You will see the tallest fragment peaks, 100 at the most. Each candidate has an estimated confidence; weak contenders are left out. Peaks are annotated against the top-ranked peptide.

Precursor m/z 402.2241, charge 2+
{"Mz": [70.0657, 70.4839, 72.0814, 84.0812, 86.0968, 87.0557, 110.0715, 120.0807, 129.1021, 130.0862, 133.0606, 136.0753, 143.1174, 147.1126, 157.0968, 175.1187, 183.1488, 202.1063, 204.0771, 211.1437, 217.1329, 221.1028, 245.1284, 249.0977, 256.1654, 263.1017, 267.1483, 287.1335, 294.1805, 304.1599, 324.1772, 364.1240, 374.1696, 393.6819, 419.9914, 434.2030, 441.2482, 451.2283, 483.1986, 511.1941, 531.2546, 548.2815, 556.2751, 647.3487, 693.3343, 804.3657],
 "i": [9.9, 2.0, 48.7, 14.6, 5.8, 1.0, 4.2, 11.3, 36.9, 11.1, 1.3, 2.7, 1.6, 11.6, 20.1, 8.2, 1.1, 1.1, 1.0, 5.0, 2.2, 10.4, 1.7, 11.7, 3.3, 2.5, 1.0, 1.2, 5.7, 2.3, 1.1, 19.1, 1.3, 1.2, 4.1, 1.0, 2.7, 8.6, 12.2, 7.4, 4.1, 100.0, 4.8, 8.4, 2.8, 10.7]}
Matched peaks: 70.07: P immonium | 72.08: V immonium | 120.08: F immonium | 129.10: a2 | 157.10: b2 | 175.12: y1 | 217.13: internal-PF-CO | 245.13: internal-PF | 256.17: b3 | 287.13: y2-NH3 | 304.16: y2 | 324.18: y5^2 | 374.17: internal-PFE | 434.20: y3-NH3 | 451.23: y3 | 531.25: y4-NH3 | 548.28: y4 | 647.35: y5
Likeliest peptide: GVVPFER 99%
Theoretical neutral mass: 802.4337 Da | Error: -0.1 ppm | Intensity explained: 63% | Backbone bonds with an ion: 5 of 6 | Precursor neutral mass: 802.434 Da

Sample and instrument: Sample origin: Flavobacterium johnsoniae. The sample: strain: CJ1827 (streptomycin-resistant derivative of ATCC 17061); material: cell lysate; medium: Casitone Yeast Extract (CYE); extract: anti-GFP co-immunoprecipitation after DSSO cross-linking. The proteins were cleaved with trypsin. MS instrument: Q Exactive Plus. Multiply charged fragments may be listed at their singly charged m/z, since the data were charge-deconvoluted.